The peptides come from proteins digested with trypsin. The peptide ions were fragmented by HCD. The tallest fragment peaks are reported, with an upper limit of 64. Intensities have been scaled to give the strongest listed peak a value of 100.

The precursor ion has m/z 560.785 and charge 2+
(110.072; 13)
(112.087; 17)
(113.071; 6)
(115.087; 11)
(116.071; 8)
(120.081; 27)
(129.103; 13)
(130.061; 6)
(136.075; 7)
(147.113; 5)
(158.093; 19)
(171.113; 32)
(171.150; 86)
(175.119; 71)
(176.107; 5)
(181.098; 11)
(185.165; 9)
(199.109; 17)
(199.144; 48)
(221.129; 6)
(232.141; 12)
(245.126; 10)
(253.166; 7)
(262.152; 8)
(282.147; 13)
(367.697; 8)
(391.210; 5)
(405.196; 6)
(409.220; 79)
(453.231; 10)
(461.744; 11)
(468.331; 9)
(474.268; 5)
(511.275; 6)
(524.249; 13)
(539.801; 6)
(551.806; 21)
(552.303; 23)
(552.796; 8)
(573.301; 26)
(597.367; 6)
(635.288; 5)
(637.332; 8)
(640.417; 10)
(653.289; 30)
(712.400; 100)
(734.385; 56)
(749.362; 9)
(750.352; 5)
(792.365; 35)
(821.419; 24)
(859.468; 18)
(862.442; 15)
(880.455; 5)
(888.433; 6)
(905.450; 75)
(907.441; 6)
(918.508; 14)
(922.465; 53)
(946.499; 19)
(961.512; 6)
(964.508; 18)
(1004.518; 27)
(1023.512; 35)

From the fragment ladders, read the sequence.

The precursor's neutral mass is 1119.555 Da, given m/z 560.785 and charge 2+.

The y ladder begins at 19.018 (water plus a proton) and is read from the C-terminus:
y1 175.119: +156.101 = R
y2 232.141: +57.022 = G
y4 474.268: +242.127 = a mass that would fit E + L/I, or K + N
y5 637.332: +163.064 = Y
y6 734.385: +97.053 = P
y7 821.419: +87.034 = S
y8 922.465: +101.046 = T
y9 1023.512: +101.047 = T
Gap between the last y ion and the whole peptide (MH+): 97.05 = P

That gives PTTSPY<gap 242.127>GR; these steps do not settle the rest.

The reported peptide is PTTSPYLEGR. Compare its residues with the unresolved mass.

242.127: LE, 242.127 by calculation
The whole peptide comes to 1119.556 Da, against 1119.555 measured.

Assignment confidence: high
Peak identities:
R-NH3 immonium 112.087
Y immonium 136.075
y1-NH3 158.093
a2 171.113
y1 175.119
b2-H2O 181.098
b2 199.109
y2 232.141
b3-H2O 282.147
y6++ 367.697
y4 474.268
y5 637.332
y6 734.385
y7 821.419
y8 922.465
y9 1023.512